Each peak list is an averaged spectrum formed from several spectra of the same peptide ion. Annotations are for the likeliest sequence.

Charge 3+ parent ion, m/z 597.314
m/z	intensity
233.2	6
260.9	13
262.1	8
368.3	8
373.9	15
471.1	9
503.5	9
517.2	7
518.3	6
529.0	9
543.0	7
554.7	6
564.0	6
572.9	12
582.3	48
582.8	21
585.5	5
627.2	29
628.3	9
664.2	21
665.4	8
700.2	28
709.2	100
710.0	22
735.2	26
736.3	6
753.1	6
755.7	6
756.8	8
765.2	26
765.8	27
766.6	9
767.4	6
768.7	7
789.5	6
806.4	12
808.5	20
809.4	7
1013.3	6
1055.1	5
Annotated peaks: a2 233.2, b2 260.9, y6²⁺ 368.3, b3 373.9, b4 471.1, y9²⁺ 503.5, y4 517.2, b12-H2O²⁺ 554.7, b12²⁺ 564.0, y11²⁺ 582.3, b6 627.2, b6 isotope 628.3, y5 664.2, y14-NH3²⁺ or y14-H2O²⁺ 700.2, y14²⁺ 709.2, y6 735.2, y6 isotope 736.3, y15²⁺ 765.8, y7 806.4, b16²⁺ 808.5
Sequence: LFLPGVGTAQAAM[Oxidation]DQVR - confident
Modified residues: oxidation on M13; Calculated mass: 1788.9193 Da; Intensity explained: 68%; Protein: Imidazole glycerol phosphate synthase subunit HisH (hisH, P60595); Position in protein: 42-58; Order not fixed by the main ion series: L1-F2, G5-V6, G7-T8, A9-Q10, D14-V16

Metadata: Sample from Escherichia coli. Tandem mass spectra were obtained by CID. Expect fragment mass errors of up to 0.5 m/z.